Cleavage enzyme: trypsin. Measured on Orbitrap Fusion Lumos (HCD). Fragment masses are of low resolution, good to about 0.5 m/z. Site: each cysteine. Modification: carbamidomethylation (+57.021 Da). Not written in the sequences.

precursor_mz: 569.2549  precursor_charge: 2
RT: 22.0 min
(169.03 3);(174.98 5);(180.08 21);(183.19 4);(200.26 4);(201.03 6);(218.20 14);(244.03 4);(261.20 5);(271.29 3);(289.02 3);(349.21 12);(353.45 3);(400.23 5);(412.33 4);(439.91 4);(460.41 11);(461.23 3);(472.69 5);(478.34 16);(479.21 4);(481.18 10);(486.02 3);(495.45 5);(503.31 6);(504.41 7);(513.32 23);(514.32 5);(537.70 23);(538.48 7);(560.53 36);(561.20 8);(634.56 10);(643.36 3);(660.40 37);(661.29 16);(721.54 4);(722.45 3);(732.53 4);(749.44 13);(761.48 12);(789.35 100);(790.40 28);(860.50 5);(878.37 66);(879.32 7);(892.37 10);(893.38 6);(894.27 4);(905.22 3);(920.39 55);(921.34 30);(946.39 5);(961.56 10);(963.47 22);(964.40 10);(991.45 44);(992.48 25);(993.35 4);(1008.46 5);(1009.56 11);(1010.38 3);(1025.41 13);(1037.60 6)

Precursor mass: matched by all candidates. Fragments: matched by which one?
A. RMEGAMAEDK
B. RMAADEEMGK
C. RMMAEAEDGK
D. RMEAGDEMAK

Best fit: D
Count the b and y ions that match: 2 for A, 1 for B, 1 for C and 9 for D.

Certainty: 0.98
Explained peaks:
| m/z | ion |
|---|---|
| 200.26 | y2-H2O |
| 218.20 | y2 |
| 271.29 | b2-NH3 |
| 349.21 | y3 |
| 400.23 | b3-NH3 |
| 478.34 | y4 |
| 479.21 | y4 M+1 |
| 560.53 | precursor-H2O 2+ |
| 643.36 | b6-NH3 |
| 660.40 | b6 |
| 661.29 | b6 M+1 |
| 789.35 | b7 |
| 790.40 | b7 M+1 |
| 892.37 | a8 |
| 920.39 | b8 |
| 921.34 | b8 M+1 |
| 963.47 | y9-H2O or a9 |
| 991.45 | b9 |
| 992.48 | b9 M+1 |